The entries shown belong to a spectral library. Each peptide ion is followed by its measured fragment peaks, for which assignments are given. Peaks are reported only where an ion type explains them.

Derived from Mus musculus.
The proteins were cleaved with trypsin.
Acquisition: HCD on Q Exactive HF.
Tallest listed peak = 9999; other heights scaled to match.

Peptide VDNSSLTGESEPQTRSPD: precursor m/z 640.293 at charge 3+
<pre>
102.056 1963 [imm E]
157.097 455 [int SP-CO]
159.077 571 [int TG]
185.092 446 [int SP]
187.071 692 [int GE]
189.087 354 [int ES-CO]
199.072 996 [int ES-H2O]
202.082 394 [int NS]
215.102 761 [b(2)]
217.082 709 [int ES]
226.118 940 [int PQ]
231.097 2049 [y(2)]
256.092 576 [int GES-H2O]
274.104 399 [int GES]
288.118 578 [int TGE]
318.128 372 [y(3)]
329.145 410 [b(3)]
391.690 892 [y(7)-H2O^2]
392.185 1069 [y(7)-NH3^2]
400.699 7590 [y(7)^2]
474.228 610 [y(4)]
483.264 424 [int PQTR]
570.295 360 [int PQTRS]
575.278 2550 [y(5)]
598.286 578 [b(6)-H2O]
634.293 418 [parent-H2O^3]
699.331 443 [b(7)-H2O]
703.337 1958 [y(6)]
756.345 419 [b(8)-H2O]
782.381 544 [y(7)-H2O]
800.390 9999 [y(7)]
929.426 493 [y(8)]
972.424 367 [b(10)-H2O]
1016.455 808 [y(9)]
</pre>
Match confidence: 99%